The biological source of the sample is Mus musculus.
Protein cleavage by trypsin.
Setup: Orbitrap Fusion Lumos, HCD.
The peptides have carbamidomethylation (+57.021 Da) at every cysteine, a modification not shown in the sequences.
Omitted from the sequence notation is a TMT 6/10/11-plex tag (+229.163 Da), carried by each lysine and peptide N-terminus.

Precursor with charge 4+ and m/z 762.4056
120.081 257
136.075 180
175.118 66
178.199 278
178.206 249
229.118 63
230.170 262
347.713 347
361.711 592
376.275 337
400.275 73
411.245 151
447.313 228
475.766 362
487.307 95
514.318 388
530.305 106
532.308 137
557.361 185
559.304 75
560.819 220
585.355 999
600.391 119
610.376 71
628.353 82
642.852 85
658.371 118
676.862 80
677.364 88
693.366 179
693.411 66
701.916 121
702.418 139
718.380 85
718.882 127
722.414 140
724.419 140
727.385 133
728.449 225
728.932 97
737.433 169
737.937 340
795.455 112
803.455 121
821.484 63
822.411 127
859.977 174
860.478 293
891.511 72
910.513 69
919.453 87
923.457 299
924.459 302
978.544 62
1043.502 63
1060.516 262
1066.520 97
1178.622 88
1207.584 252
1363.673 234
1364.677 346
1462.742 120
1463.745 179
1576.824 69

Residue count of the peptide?
It has 26 residues.

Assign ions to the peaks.
175.12 [y1], 530.31 [y5], 693.37 [y6], 822.41 [y7], 923.46 [y8], 1060.52 [y9], 1207.58 [y10], 1363.67 [y12], 1462.74 [y13], 400.28 [b2], 514.32 [b3], 585.36 [b4], 722.41 [b5], 361.71 [b5^2+], 821.48 [b6], 411.25 [b6^2+], 475.77 [b7^2+], 532.31 [b8^2+], 560.82 [b9^2+], 676.86 [b11-H2O^2+], 727.39 [b12-H2O^2+], 557.36 [a4], 229.12 [int(VE)], 120.08 [imm. F], 136.08 [imm. Y], 230.17 [intact tag], 677.36 [b11-H2O^2+ iso1], 924.46 [y8 iso1], 1364.68 [y12 iso1], 1463.75 [y13 iso1]

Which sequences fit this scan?
AVNAHVELGYSTLVGVFHTEYGALNR
How sure: confident, 99%

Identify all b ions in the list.
b2, b3, b4, b5, b6, b7, b8 and b9.

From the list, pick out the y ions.
y1, y5, y6, y7, y8, y9, y10, y12 and y13.

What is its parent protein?
Protein NipSnap homolog 3B (Nipsnap3b, Q9CQE1), residues 168 to 193.

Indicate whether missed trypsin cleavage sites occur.
Zero missed sites.